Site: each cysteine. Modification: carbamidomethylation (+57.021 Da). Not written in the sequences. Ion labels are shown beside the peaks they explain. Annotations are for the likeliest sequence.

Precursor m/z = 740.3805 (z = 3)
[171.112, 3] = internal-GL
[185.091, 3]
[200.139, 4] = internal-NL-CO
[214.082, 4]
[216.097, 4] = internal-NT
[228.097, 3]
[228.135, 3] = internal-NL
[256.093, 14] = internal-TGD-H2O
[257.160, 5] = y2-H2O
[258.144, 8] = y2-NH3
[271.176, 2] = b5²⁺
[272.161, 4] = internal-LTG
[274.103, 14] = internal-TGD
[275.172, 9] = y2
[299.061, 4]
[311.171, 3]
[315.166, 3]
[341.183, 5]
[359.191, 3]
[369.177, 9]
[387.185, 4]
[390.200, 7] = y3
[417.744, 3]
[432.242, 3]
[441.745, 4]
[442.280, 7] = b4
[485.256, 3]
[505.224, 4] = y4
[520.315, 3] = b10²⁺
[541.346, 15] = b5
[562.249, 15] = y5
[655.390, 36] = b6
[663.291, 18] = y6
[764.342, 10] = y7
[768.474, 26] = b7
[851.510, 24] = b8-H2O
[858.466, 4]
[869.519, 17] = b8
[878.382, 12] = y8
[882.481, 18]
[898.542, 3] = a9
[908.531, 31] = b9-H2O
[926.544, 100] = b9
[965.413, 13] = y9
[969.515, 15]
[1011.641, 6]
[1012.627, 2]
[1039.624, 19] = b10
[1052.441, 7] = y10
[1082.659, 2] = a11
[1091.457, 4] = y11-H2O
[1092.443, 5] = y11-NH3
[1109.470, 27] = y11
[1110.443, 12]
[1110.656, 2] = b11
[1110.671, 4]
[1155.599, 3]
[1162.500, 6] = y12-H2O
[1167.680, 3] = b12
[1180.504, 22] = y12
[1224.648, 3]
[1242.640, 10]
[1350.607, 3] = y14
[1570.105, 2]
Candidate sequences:
#1 RATLVNLTGLAGSSNTTGDDQK, probability 0.99
Calculated monoisotopic mass: 2218.1190 Da; Share of listed intensity explained: 79%; Cleavages seen: 17 of 21; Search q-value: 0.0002; Taxon: Verticillium dahliae

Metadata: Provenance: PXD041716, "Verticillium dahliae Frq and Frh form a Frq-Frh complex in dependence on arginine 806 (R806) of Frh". Species: Verticillium dahliae JR2. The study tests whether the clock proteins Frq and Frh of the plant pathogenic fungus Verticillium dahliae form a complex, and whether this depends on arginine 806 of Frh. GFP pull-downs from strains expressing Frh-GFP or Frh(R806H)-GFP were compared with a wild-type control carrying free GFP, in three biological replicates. Experimental condition: strain: JR2; material: mycelium; medium: simulated xylem medium; time: 2 days; extract: GFP pull-down eluate. The protease used was trypsin. Instrument: Q Exactive HF. The peak lists were processed by MaxQuant, which moves fragments of known charge to their 1+ m/z.